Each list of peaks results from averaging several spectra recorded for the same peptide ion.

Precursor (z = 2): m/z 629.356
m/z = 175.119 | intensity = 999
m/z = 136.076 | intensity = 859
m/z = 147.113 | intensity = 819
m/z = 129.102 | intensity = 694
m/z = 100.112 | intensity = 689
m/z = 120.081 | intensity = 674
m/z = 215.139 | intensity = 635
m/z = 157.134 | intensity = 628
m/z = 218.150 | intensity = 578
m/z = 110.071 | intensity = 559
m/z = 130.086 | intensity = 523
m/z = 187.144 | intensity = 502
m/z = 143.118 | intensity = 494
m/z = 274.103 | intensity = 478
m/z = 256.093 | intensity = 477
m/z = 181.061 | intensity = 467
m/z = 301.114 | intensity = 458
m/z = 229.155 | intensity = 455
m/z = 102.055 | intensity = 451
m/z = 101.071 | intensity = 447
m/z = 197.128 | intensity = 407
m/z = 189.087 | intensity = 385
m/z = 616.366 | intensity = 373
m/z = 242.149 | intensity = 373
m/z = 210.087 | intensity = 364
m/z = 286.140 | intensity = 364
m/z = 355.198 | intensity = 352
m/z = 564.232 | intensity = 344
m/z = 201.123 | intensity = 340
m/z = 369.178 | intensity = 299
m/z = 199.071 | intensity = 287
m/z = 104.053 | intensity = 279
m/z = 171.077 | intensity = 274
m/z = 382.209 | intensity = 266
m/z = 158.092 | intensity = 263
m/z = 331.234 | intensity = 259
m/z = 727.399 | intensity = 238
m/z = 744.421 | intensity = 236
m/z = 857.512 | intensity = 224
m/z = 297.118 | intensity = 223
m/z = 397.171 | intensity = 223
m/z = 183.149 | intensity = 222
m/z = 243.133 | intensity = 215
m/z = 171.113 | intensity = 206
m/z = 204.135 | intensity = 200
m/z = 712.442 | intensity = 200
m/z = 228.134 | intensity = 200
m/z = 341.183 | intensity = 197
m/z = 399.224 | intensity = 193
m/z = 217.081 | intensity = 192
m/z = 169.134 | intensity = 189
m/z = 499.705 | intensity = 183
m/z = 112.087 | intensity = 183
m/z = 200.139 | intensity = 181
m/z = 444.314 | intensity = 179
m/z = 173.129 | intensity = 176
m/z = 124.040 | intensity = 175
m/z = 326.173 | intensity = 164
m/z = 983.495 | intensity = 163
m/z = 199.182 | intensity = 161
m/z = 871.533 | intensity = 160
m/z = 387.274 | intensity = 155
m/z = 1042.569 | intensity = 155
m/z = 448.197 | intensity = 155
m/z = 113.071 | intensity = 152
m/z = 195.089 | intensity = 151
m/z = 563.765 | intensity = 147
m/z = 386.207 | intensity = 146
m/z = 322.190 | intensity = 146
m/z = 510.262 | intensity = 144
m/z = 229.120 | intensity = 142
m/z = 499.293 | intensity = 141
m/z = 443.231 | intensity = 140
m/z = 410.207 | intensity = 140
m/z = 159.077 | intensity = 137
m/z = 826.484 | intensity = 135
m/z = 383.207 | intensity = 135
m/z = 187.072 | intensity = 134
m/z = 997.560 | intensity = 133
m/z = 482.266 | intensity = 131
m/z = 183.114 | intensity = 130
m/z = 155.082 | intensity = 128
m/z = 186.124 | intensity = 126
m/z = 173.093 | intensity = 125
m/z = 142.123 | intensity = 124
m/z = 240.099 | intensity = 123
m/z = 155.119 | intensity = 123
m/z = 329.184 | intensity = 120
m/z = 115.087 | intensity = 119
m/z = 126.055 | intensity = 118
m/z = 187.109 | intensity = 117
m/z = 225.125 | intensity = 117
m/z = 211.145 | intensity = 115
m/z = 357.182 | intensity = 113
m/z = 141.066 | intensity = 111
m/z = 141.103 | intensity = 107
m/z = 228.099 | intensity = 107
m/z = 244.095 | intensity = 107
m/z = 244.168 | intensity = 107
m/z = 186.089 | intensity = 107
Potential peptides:
#1 ESGI[+14.0157]IQGDLIAK	0.99
Modifications: methylation on I4
Theoretical neutral mass: 1256.6976 Da
Explained intensity: 31%
Bond coverage: 9 of 11
Protein match: D-galactose/methyl-galactoside binding periplasmic protein MglB (mglB, P0AEE5)
Residues the ladder does not order: E1-S2, G7-D8
What each peak is:
m/z 147.113: y1
m/z 218.150: y2
m/z 331.234: y3
m/z 444.314: y4
m/z 616.366: y6
m/z 744.421: y7
m/z 857.512: y8
m/z 217.081: b2
m/z 274.103: b3
m/z 129.102: y1-H2O
m/z 130.086: y1-NH3
m/z 200.139: y2-H2O
m/z 201.123: y2-NH3
m/z 727.399: y7-NH3
m/z 199.071: b2-H2O
m/z 256.093: b3-H2O
m/z 102.055: a1
m/z 189.087: a2
m/z 286.140: internal GDL
m/z 301.114: internal QGD
m/z 399.224: internal GDLI
m/z 101.071: imm Q

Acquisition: The sample is from Escherichia coli. The experiment used HCD for fragmentation.